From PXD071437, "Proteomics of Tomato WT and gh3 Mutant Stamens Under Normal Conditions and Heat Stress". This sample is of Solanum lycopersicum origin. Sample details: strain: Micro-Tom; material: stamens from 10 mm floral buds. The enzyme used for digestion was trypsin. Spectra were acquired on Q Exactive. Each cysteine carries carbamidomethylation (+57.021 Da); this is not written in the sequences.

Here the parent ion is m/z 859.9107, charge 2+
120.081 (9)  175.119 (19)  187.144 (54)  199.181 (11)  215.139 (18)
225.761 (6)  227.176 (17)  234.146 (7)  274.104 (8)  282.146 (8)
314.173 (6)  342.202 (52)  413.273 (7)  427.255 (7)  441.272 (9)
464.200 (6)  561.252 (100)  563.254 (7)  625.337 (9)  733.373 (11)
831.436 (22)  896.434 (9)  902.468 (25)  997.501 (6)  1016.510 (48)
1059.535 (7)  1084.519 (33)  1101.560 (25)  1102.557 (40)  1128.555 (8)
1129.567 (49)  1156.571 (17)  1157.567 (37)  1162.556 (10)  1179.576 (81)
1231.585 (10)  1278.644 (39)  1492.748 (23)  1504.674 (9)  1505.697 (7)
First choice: TLSDAFSTYGEVVDSK
Estimated probability: 0.90
Lower-ranked matches: none in contention
Backbone bonds with an ion: 7 of 15
Precursor neutral mass: 1717.807 Da
Order taken from the database: T1-L2, S3-A5, G10-D14, S15-K16
Peak assignments: 187.144 a2, 1084.519 y10, 215.139 b2, 733.373 y7, 1231.585 y11, 120.081 immonium F, 1504.674 y14, 896.434 y8, 234.146 y2, 997.501 y9